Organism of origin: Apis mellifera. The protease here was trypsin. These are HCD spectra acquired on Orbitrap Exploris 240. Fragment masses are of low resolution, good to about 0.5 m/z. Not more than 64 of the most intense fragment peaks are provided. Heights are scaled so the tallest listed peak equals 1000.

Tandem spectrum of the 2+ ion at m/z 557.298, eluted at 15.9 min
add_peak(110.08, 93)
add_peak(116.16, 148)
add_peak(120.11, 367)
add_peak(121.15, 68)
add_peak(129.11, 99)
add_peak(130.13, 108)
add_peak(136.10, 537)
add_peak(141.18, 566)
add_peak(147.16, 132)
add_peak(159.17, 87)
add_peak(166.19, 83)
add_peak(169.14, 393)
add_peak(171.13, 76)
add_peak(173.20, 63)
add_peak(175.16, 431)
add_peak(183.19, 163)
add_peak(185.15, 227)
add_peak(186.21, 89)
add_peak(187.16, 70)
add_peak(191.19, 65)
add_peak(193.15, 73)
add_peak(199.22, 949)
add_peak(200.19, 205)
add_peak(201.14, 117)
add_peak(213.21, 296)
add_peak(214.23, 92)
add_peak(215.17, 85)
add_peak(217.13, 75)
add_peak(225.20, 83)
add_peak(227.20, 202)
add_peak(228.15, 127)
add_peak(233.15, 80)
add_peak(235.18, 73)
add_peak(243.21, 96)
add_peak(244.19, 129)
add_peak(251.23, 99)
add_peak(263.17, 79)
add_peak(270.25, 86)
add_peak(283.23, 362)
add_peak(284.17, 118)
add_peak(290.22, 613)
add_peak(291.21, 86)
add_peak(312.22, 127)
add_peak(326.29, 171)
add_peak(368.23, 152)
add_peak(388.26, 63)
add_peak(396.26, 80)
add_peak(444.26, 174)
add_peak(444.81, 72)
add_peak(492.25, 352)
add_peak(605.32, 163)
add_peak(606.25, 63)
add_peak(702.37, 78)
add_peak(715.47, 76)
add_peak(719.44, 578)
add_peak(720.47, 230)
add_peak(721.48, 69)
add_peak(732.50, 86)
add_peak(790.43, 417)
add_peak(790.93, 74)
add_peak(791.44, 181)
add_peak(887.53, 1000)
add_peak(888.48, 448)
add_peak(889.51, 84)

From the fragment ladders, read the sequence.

The precursor appears at m/z 557.298 with charge 2+; its neutral mass is 1112.581 Da.

y ladder as read from the C-terminus, with water plus a proton (19.018) as the base:
y1 175.16: +156.14 = R
y2 290.22: +115.06 = D
y4 492.25: +202.03 = perhaps A + M, or C + V, or D + S, or T + T (order unknown)
y5 605.32: +113.07 = L/I
y6 719.44: +114.12 = N
y7 790.43: +70.99 = A
y8 887.53: +97.10 = P
Mass difference, last y ion to MH+: 226.06 = perhaps E + P, or L/I + L/I (order unknown)

Putting the steps together: <226.06>PANL<202.03>DR. This is not a full sequence. Read L as L or I.

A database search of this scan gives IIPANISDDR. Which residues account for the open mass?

226.06 Da is II, whose residues add up to 226.168.
202.03 Da is SD, whose residues add up to 202.059.
The whole peptide comes to 1112.583 Da, against 1112.581 measured.

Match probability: 99%
Fragment ions: 175.16 is y1+, 199.22 is a2+, 227.20 is b2+, 290.22 is y2+, 388.26 is y3-NH3+, 444.26 is y8++, 492.25 is y4+, 605.32 is y5+, 606.25 is y5+ iso1, 702.37 is y6-NH3+, 719.44 is y6+, 720.47 is y6+ iso1, 790.43 is y7+, 887.53 is y8+, 888.48 is y8+ iso1